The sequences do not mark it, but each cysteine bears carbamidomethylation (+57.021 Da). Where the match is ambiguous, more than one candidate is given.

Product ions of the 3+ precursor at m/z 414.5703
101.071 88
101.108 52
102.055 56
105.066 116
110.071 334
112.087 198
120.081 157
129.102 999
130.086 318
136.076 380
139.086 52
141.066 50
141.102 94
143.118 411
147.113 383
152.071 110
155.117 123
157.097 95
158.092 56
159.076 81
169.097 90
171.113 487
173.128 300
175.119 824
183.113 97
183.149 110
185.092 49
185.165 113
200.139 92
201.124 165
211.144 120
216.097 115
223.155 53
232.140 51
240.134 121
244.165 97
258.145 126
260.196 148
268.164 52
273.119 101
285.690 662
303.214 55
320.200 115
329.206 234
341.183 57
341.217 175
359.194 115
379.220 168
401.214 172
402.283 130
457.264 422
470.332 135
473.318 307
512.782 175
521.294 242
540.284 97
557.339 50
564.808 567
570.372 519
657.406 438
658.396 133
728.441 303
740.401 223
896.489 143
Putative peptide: LSQGVSIRPER
Reliability: 99%
Modified residues: none
Formula: C52H92N18O17
Monoisotopic mass: 1240.6888 Da
Error: +0.2 ppm
Bond coverage: 6 of 10
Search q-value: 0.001
Precursor neutral mass: 1240.689 Da
Order taken from the database: G4-V5, S6-R8, P9-E10
Explained peaks:
  175.119 y1 +R
  401.214 y3 +PE
  379.220 y6^2 +SIR
  457.264 y8^2 +GV
  521.294 y9^2 +Q
  564.808 y10^2 +S
  201.124 b2 +LS
  158.092 y1-17
  540.284 y4-17
  740.401 y6-17
  896.489 y8-17
  512.782 y9-17^2
  183.113 b2-18
  173.128 a2
  273.119 int SQG
  101.071 immonium Q
  102.055 immonium E
  112.087 immonium R-17

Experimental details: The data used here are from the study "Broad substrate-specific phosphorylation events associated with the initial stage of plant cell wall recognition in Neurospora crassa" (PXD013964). This one is from Neurospora crassa. Sample details: strain: FGSC 2489; genotype: wild type; medium: Vogel's salts, pre-grown on 2% sucrose; treatment: glucomannodextrins; dose: 2 mM; time: 2 minute. Enzyme: trypsin. The measurements were made on Q Exactive.